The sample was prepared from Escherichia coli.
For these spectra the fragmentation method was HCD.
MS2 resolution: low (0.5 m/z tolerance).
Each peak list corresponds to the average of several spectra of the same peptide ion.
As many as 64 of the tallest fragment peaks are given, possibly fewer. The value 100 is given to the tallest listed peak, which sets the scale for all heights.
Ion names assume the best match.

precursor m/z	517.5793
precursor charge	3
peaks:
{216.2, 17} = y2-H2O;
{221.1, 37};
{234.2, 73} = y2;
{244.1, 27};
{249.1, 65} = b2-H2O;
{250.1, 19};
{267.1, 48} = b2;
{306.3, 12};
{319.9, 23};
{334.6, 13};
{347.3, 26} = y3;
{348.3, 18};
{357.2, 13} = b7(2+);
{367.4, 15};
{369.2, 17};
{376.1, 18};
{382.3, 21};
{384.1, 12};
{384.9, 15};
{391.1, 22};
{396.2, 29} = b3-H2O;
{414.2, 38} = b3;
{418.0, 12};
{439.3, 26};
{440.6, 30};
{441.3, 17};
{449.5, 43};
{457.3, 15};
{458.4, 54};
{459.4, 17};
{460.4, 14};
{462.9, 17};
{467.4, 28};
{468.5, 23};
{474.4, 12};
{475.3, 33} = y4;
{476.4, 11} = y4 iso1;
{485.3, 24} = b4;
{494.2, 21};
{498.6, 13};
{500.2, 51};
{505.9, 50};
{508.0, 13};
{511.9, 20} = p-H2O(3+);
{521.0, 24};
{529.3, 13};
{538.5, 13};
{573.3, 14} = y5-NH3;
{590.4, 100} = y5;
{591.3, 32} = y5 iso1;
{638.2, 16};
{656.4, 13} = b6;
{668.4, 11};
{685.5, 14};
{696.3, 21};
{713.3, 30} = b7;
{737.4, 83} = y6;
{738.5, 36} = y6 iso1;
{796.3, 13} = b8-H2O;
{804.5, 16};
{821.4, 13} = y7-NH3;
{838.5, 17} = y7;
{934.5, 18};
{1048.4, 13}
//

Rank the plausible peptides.
EHFANGGTFDQISK (99%)

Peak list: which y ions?
y2, y3, y4, y5, y6 and y7.

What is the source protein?
Sulfate-binding protein (sbp, P0AG78), residues 315 to 328.

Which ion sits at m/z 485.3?
m/z 485.3: b4, the first 4 residues (EHFA), charge 1+.

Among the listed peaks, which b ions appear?
b2, b3, b4, b6 and b7.